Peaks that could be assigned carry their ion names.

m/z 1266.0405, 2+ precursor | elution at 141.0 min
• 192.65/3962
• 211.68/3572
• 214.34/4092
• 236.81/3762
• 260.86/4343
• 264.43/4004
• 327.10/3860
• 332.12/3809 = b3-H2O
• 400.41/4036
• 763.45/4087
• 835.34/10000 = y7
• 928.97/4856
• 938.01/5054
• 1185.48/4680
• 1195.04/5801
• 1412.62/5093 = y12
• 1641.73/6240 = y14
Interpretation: DFSEYTFTQAEYTISDEDVDR 60%; alternatively anything else 40%
Measured neutral mass: 2530.066 Da

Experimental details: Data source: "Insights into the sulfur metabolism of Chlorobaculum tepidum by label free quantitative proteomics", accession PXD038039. Sampled organism(s): Chlorobaculum tepidum TLS. Conditions of this sample: material: whole cell lysate; time: 40 hours post incubation. Proteins were subjected to digestion with trypsin. The fragments were produced by HCD.